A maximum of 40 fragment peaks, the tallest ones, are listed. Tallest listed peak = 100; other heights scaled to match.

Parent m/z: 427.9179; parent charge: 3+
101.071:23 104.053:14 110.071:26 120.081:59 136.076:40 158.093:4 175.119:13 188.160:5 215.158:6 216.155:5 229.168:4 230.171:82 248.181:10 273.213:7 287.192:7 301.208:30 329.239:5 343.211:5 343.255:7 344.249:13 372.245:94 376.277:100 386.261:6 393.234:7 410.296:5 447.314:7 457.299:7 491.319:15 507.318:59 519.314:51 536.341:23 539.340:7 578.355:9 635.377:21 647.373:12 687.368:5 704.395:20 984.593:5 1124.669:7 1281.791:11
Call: (tmt)-AAFQGAMK(tmt) (very strong)
Modifications: a TMT 6/10/11-plex tag on the N-terminus and a TMT 6/10/11-plex tag on K8
Elemental formula: C52[13C]8H98N12[15N]2O14S
Theoretical neutral mass: 1280.7317 Da
Precursor error: +0.2 ppm
Cleavages seen: 7 of 7
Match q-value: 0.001
Precursor neutral mass: 1280.732 Da
Residues the ladder does not order: none
Matched peaks: 376.277 y1, 372.245 b2, 230.171 whole tag, 120.081 immonium F, 507.318 y2, 519.314 b3, 301.208 b1, 101.071 immonium Q, 635.377 y4, 704.395 b5, 491.319 a3, 104.053 immonium M, 344.249 a2, 647.373 b4, 578.355 y3, 273.213 a1, 687.368 b5-NH3

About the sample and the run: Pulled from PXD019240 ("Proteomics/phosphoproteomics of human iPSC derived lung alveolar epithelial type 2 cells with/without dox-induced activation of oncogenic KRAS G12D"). Taxon: Homo sapiens. Recorded for this sample: strain: iPSC line with NKX2-1 GFP and SFTPC tdTomato reporters; material: iPSC-derived alveolar epithelial type 2 cells; genotype: doxycycline-inducible KRAS G12D in AAVS1; extract: whole proteome; tmt mix: doxycycline vs vehicle. The proteins underwent trypsin digestion. Mass spectrometer: Q Exactive HF-X. Multiply charged fragments may be listed at their singly charged m/z, since the data were charge-deconvoluted.